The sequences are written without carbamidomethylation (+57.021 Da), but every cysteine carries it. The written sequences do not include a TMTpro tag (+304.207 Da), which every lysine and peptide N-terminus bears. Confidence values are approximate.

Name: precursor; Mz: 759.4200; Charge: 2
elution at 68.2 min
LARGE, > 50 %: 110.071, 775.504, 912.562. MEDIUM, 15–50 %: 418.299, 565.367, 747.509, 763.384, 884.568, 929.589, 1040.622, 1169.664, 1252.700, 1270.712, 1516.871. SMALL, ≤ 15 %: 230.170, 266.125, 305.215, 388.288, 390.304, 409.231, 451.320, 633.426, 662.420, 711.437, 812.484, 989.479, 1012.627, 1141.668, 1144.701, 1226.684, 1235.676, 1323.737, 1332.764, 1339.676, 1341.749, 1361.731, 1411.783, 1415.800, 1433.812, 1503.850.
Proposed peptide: LFPLHQETAAS
Assignment confidence: 99%
Molecular formula: C63[13C]7H109N15[15N]2O20; Mass error: +2.9 ppm; Backbone bonds with an ion: 9 of 10; Protein match: Kinesin heavy chain isoform 5A (Kif5a, Q6QLM7); Position in protein: 1017-1027
Peaks accounted for:
* 418.299 = b1
* 565.367 = b2
* 662.420 = b3
* 775.504 = b4
* 912.562 = b5
* 1040.622 = b6
* 1169.664 = b7
* 1270.712 = b8
* 1341.749 = b9
* 1252.700 = b8-H2O
* 1323.737 = b9-H2O
* 390.304 = a1
* 747.509 = a4
* 884.568 = a5
* 1012.627 = a6
* 1141.668 = a7
* 266.125 = internal-HQ
* 110.071 = imm. H
* 305.215 = intact tag

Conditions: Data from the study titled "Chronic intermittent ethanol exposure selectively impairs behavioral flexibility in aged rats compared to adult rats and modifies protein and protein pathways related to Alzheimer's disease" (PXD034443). The sample under study is from Rattus norvegicus. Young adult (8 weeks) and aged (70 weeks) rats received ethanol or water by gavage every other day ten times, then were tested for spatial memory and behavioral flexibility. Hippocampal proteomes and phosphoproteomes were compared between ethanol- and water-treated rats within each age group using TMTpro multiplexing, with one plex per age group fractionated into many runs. The digestion used trypsin. MS/MS acquired on Q Exactive HF.